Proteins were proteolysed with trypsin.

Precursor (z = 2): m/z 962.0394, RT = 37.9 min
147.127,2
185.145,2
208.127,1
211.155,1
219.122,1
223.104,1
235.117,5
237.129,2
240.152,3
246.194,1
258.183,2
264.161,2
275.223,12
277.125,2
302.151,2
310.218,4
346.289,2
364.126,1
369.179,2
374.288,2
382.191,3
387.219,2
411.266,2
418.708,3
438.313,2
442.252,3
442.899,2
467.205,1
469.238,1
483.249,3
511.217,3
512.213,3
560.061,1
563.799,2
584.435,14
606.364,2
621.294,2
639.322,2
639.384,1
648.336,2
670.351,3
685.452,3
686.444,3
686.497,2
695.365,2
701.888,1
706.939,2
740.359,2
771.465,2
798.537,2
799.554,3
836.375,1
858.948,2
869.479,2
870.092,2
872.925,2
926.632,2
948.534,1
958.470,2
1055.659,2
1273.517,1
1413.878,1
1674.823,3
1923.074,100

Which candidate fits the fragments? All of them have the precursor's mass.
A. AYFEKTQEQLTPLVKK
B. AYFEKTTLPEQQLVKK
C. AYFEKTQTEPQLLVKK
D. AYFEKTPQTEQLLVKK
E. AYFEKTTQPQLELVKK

It is A, AYFEKTQEQLTPLVKK. In terms of matched b and y ions, the counts are 14 for A, 8 for B, 9 for C, 9 for D and 8 for E.

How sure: near certain, 99%
Explained peaks:
235.117	b2
258.183	y2-NH3
275.223	y2
310.218	int. PLV
374.288	y3
382.191	b3
411.266	int. TPLV
438.313	int. PLVK
511.217	b4
584.435	y5
621.294	b5-H2O
639.322	b5
670.351	b11^2
685.452	y6
686.444	y6 13C
706.939	y12^2
740.359	b6
771.465	y13^2
798.537	y7
926.632	y8
1055.659	y9
1923.074	prec